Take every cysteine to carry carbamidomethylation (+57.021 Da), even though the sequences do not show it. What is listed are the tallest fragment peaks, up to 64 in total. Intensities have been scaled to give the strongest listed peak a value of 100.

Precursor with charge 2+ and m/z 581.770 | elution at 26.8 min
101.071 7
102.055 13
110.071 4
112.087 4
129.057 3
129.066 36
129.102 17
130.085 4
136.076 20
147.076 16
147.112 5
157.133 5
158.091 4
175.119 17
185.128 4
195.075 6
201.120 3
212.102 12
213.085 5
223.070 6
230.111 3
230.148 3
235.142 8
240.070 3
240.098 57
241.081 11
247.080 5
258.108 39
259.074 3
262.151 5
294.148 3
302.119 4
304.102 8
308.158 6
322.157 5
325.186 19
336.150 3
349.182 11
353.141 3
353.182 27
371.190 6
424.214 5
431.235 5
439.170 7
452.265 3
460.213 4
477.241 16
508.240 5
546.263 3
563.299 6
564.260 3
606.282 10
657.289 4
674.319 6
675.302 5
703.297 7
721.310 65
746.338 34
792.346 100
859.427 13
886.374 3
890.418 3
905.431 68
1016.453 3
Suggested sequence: EQIAS[Formyl]EQSSR, very likely
Calculated monoisotopic mass: 1161.5262 Da
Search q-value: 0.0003
Protein's organism: Mus musculus
Order taken from the database: E1-Q2
Matched peaks: 101.071 = imm. Q | 102.055 = a1 | 112.087 = imm. R-17 | 157.133 = internal IA-28 | 158.091 = y1-17 | 175.119 = y1 | 185.128 = internal IA | 230.111 = a2 | 240.098 = b2-18 | 241.081 = b2-17 | 258.108 = b2 | 262.151 = y2 | 349.182 = y3 | 353.182 = b3-18 | 371.190 = b3 | 424.214 = b4-18 | 460.213 = y4-17 | 477.241 = y4 | 508.240 = y9-18^2 | 606.282 = y5 | 703.297 = y6-18 | 721.310 = y6 | 792.346 = y7 | 905.431 = y8

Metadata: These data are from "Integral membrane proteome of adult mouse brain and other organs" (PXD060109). The sample material stems from Mus musculus. Recorded for this sample: genotype: wild type; material: heart; extract: integral membrane fraction (carbonate-extracted); time: adult. Proteins were cut into peptides with trypsin.